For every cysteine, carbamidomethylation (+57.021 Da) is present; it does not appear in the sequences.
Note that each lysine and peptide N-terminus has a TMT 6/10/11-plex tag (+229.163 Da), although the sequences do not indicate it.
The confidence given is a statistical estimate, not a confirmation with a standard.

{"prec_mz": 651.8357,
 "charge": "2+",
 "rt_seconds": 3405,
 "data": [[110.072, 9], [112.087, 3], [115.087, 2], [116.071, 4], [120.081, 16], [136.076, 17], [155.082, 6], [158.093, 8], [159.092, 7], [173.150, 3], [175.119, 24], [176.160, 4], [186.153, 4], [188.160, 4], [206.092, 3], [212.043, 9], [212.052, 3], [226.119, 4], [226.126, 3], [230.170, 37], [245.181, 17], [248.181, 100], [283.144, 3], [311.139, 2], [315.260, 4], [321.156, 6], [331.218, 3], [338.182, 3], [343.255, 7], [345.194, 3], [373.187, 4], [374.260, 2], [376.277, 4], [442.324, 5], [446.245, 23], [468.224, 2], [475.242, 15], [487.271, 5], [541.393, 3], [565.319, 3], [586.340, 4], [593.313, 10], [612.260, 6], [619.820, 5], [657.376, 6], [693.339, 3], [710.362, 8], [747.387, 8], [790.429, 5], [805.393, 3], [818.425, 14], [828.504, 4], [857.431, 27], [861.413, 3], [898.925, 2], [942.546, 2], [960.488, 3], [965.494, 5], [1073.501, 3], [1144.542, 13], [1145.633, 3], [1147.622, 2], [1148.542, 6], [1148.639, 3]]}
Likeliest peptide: TDFPGAFYR
ID confidence: 99%
Lower-ranked matches: none close
PTMs: only the fixed ones | Calculated monoisotopic mass: 1301.6607 Da | Precursor mass error: -3.0 ppm | Explained intensity: 43% | Taxon: Synechococcus elongatus | Stretches of unproven order: P4-G5
Fragment ions: {"imm. R-NH3": 112.087, "imm. F": 120.081, "imm. Y": 136.076, "y1-NH3": 158.093, "y1": 175.119, "int(PGA)": 226.119, "cleaved tag": 230.170, "y2-NH3": 321.156, "b1": 331.218, "y2": 338.182, "int(FPGA)": 373.187, "b2": 446.245, "y3-NH3": 468.224, "a3": 565.319, "b3": 593.313, "y6-NH3": 693.339, "y6": 710.362, "b5": 747.387, "a6": 790.429, "b6": 818.425, "y7": 857.431, "b7": 965.494}
Looks chimeric with: LVVTADGGWR, 2+, precursor 651.87. Ions: b2 442.324, y4 475.242, b3 541.393, b6 828.504, b8 942.546, y9 960.488

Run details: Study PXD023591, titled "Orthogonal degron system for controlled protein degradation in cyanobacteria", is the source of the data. The analysed material came from Synechococcus elongatus PCC 7942 = FACHB-805. Sample conditions: strain: PCC 7942; method: TMT labelling, nanoLC-MS/MS Q Exactive HF-X, HCD DDA; mixed conditions: uninduced, 2 h induced, 4 h induced degron system (3 replicates each). For digestion, trypsin was used.